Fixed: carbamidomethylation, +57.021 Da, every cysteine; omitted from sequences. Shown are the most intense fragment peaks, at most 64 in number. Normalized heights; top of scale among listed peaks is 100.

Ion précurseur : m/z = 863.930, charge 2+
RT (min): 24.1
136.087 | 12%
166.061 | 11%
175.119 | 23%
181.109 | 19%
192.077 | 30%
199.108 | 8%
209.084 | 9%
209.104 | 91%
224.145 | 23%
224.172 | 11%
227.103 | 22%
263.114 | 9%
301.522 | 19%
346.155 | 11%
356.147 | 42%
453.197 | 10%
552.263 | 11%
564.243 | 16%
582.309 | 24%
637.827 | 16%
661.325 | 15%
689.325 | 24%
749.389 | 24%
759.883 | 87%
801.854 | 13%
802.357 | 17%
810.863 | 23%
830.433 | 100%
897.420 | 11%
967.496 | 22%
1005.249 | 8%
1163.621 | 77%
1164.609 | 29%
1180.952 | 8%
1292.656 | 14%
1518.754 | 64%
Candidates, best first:
* AHPEEPVHPGIGTTER (strong)
Modifications: none | Chemical formula: C74H115N23O25 | Calculated monoisotopic mass: 1725.8434 Da | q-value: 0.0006 | Protein's organism: Streptomyces peucetius | Neutral mass: 1725.845 Da | Order taken from the database: A1-H2, P3-E4, P6-V7, P9-E15
Assigned peaks: 175.119 y1; 181.109 a2; 199.108 PE-CO internal; 209.104 b2; 227.103 PE internal; 356.147 PEE internal; 453.197 PEEP internal; 552.263 PEEPV internal; 564.243 b5; 582.309 y11 2+; 637.827 y12-H2O 2+; 689.325 PEEPVH internal; 759.883 y14 2+; 830.433 y8; 897.420 b8; 967.496 y9; 1163.621 y11; 1292.656 y12; 1518.754 y14

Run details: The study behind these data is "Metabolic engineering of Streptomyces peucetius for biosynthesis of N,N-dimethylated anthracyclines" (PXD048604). Organism: Streptomyces peucetius subsp. caesius. Digestion: trypsin. Recorded with HCD fragmentation (instrument: Q Exactive HF).